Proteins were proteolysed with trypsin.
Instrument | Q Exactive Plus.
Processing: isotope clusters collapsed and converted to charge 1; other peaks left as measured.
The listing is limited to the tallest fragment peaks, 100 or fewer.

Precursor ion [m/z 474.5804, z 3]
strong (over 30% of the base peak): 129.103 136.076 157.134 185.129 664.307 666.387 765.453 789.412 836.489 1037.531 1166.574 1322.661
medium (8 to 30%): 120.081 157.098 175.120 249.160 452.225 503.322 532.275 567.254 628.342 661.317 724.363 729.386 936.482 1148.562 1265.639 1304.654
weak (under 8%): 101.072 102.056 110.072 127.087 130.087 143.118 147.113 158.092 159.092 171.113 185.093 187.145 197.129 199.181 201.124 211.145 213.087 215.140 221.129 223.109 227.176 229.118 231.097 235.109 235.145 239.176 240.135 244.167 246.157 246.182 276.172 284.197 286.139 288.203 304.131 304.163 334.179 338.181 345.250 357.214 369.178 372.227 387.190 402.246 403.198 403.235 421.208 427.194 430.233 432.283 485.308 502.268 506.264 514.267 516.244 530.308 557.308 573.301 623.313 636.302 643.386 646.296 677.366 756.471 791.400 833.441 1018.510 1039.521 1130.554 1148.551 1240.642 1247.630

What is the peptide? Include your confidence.
VGVETFKEEVER
Certainty: very high

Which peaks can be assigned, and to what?
- imm. E, 102.056
- imm. F, 120.081
- a2, 129.103
- b2, 157.098
- y1-NH3, 158.092
- y1, 175.120
- int(VE-CO), 201.124
- int(ET-H2O), 213.087
- int(VE), 229.118
- int(ET), 231.097
- int(FK), 276.172
- int(GVE), 286.139
- y2, 304.163
- int(KEE-H2O), 369.178
- int(KEE), 387.190
- y3, 403.235
- int(ETFK), 506.264
- y4-H2O, 514.267
- y4, 532.275
- y5, 661.317
- y6, 789.412
- y7, 936.482
- y8, 1037.531
- y9-H2O, 1148.562
- y9, 1166.574
- b11, 1247.630
- y10, 1265.639
- y11-H2O, 1304.654
- y11, 1322.661

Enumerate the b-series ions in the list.
b2 and b11.

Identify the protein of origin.
Sulfite reductase [NADPH] hemoprotein beta-component (cysI, A0A144NGU0), residues 314 to 325.

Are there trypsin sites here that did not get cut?
Number missed: 1, directly after K7.